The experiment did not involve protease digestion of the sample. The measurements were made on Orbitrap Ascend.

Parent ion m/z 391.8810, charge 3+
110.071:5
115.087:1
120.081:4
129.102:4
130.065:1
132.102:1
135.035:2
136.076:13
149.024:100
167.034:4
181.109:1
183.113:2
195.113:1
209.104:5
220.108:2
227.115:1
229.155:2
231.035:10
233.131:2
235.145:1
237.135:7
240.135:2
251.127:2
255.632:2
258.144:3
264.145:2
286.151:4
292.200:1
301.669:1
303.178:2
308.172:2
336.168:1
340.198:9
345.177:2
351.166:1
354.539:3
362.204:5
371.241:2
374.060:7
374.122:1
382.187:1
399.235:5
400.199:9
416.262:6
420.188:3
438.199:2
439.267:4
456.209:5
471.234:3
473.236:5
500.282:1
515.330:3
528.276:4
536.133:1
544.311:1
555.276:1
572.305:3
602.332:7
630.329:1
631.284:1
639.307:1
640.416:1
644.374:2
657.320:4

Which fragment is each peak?
y1 +L = 132.102; y3 +HA = 340.198; y4 +V = 439.267; y5 +Y = 602.332; y5 2+ = 301.669; b2 +KE = 258.144; b3 +S = 345.177; b4 +Q = 473.236; b5 +V = 572.305; b2-H2O = 240.135; b4-NH3 = 456.209; b5-NH3 = 555.276; a5 = 544.311; VHA internal = 308.172; YVH internal = 400.199; YVHA internal = 471.234; H immonium = 110.071; Y immonium = 136.076

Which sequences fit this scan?
KESQVYVHAL [0.99]

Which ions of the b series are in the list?
b2, b3, b4 and b5.